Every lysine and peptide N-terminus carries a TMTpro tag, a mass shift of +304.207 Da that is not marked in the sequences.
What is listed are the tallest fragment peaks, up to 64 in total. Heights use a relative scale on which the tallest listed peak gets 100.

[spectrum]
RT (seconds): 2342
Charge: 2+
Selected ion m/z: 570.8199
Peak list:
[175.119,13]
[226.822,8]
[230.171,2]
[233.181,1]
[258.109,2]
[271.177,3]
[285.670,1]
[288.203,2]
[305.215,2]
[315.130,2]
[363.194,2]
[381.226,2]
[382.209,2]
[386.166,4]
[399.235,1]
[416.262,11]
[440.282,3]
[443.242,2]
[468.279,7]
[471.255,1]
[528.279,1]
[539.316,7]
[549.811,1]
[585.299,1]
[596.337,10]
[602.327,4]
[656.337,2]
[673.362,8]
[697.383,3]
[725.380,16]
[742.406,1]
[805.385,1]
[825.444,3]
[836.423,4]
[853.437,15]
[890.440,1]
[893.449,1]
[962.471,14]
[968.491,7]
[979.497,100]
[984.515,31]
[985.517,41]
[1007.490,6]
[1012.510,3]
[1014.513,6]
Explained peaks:
175.119 → y1
258.109 → internal AGE
271.177 → y2-NH3
288.203 → y2
305.215 → intact tag
315.130 → internal GEQ
386.166 → internal AGEQ
399.235 → y3-NH3
416.262 → y3
440.282 → a1
468.279 → b1
528.279 → y4-NH3
539.316 → b2
585.299 → y5-NH3
596.337 → b3
602.327 → y5
656.337 → y6-NH3
673.362 → y6
697.383 → a4
725.380 → b4
825.444 → a5
853.437 → b5
Top hit: YAGEQIR (confidence 0.99)
Intensity explained: 34% | Bond coverage: 6 of 6 | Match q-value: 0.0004 | Taxon: Bdellovibrio bacteriovorus | Residues whose order the peaks leave open: none

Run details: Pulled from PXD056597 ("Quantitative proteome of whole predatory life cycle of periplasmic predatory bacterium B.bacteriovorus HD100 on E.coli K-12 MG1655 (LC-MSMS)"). In terms of species, the sample is from Bdellovibrio bacteriovorus HD100. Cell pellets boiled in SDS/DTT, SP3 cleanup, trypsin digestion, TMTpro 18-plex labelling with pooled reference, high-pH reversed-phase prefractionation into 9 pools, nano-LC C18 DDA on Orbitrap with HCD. Recorded for this sample: strain: HD100 and K-12 MG1655; material: cell pellet; genotype: wild type; medium: Ca/HEPES buffer. enzyme=trypsin. Measurements were performed with Orbitrap Fusion Lumos as the instrument.